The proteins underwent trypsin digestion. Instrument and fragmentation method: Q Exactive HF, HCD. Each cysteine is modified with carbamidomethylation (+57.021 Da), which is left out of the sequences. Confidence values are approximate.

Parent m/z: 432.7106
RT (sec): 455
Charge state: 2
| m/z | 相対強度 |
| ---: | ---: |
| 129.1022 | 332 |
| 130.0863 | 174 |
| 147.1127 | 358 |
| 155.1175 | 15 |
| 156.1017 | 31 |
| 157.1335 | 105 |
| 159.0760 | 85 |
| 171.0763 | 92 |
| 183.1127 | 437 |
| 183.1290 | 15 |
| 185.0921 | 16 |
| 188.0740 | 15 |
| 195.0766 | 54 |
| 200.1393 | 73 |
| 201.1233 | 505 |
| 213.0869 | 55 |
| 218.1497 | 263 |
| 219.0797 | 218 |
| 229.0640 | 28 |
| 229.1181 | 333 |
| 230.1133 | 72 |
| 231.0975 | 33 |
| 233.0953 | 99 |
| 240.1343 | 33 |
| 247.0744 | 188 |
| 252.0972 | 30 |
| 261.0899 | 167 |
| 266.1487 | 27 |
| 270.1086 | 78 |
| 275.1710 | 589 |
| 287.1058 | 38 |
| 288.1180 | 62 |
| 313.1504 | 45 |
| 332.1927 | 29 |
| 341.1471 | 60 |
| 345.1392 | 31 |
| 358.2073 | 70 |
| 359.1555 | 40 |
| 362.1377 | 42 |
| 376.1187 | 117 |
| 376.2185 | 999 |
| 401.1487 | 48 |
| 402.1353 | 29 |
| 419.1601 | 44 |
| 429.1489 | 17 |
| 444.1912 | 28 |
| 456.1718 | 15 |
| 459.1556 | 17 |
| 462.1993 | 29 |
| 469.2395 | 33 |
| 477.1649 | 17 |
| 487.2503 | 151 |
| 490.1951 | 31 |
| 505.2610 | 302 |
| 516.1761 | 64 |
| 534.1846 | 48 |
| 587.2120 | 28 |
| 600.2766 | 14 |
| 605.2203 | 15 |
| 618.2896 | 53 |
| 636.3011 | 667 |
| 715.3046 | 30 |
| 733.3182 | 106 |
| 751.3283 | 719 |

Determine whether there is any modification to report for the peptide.
No.

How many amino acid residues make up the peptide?
8 residues.

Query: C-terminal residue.
Residue: lysine (K).

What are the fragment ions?
376.2185 (y4) | 751.3283 (y7) | 636.3011 (y6) | 275.1710 (y3) | 201.1233 (a2) | 147.1127 (y1) | 229.1181 (b2) | 129.1022 (y1-H2O) | 505.2610 (y5) | 218.1497 (y2) | 219.0797 (DM-CO internal) | 247.0744 (DM internal) | 130.0863 (y1-NH3) | 261.0899 (ME internal) | 487.2503 (y5-H2O) | 376.1187 (DME internal) | 733.3182 (y7-H2O) | 233.0953 (ME-CO internal) | 159.0760 (TG internal) | 270.1086 (ETG-H2O internal) | 200.1393 (y2-H2O) | 230.1133 (TGA internal) | 358.2073 (y4-H2O) | 288.1180 (ETG internal) | 213.0869 (ET-H2O internal) | 618.2896 (y6-H2O) | 419.1601 (METG internal) | 362.1377 (MET internal) | 359.1555 (ETGA internal) | 231.0975 (ET internal) | 477.1649 (DMET internal)

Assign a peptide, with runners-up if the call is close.
1) LDMETGAK	very high, 99%

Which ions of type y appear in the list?
y1, y2, y3, y4, y5, y6 and y7.

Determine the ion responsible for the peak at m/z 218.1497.
m/z 218.1497 represents y2, namely the last 2 residues (AK), charge 1+.

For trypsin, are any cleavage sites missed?
No site was missed.